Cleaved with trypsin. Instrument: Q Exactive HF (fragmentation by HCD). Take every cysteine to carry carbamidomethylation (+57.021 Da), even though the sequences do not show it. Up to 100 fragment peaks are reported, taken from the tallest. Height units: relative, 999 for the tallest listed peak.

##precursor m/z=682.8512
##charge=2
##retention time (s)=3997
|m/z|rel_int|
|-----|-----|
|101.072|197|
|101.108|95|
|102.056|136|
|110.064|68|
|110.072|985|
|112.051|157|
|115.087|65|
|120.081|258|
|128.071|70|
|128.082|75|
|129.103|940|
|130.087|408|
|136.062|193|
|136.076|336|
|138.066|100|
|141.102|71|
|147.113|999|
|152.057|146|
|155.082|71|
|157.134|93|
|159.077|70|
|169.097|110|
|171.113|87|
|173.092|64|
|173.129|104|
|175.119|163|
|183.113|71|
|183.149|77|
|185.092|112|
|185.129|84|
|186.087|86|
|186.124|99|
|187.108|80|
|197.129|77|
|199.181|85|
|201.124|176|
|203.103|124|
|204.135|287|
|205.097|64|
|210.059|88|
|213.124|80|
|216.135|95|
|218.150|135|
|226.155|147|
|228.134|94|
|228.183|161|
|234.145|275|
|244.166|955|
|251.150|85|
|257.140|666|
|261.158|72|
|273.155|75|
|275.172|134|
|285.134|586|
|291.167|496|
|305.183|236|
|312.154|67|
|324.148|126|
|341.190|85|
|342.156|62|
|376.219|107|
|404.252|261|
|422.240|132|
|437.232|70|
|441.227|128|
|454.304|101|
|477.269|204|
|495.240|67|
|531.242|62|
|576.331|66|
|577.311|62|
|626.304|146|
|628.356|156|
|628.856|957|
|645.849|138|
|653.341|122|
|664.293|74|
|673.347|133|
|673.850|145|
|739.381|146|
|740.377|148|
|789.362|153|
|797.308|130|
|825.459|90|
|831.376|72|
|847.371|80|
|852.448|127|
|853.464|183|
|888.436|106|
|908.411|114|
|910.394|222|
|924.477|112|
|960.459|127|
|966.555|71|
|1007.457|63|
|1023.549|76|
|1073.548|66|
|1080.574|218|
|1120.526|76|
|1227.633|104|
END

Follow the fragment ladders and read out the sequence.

The precursor is at m/z 682.8512, its charge is 2+, and its neutral mass is 1363.688 Da.

From the C-terminus, the y series, with water plus one proton (19.018) as its origin:
y1 147.113: +128.095 = K
y2 204.135: +57.022 = G
y3 305.183: +101.048 = T
y4 376.219: +71.036 = A
y5 477.269: +101.050 = T
y6 576.331: +99.062 = V
y ion 924.477: +348.146 = an open gap
y ion 1023.549: +99.072 = V
y ion 1080.574: +57.025 = G
y ion 1227.633: +147.059 = F
Subtracting the last y ion from MH+: 137.06 = H

In the b series, reading runs from the N-terminus and begins at a proton (1.007):
b2 285.134: +284.127 = a gap that fits F + H (order open)
b3 342.156: +57.022 = G
b4 441.227: +99.071 = V
b6 626.304: +185.077 = a gap that fits A + N, or G + Q (order open)
b7 789.362: +163.058 = Y
b8 888.436: +99.074 = V

Partial sequence: HFGV(185.077 Da)YVTATGK.

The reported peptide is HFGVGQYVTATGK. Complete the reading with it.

Gap 185.077 -> GQ (185.080)
Total: 1363.688 Da calculated, 1363.688 Da from the precursor.

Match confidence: almost certain, 99%
Assignments: 101.072 = immonium Q | 101.108 = immonium K | 110.072 = immonium H | 120.081 = immonium F | 129.103 = y(1)-H2O | 130.087 = y(1)-NH3 | 136.076 = immonium Y | 147.113 = y(1) | 186.124 = y(2)-H2O | 187.108 = y(2)-NH3 | 204.135 = y(2) | 257.140 = a(2) | 285.134 = b(2) | 305.183 = y(3) | 324.148 = b(3)-H2O | 342.156 = b(3) | 376.219 = y(4) | 441.227 = b(4) | 477.269 = y(5) | 495.240 = b(9)²⁺ | 576.331 = y(6) | 626.304 = b(6) | 673.850 = precursor-H2O²⁺ | 789.362 = b(7) | 888.436 = b(8) | 924.477 = y(9) | 1023.549 = y(10) | 1080.574 = y(11) | 1227.633 = y(12)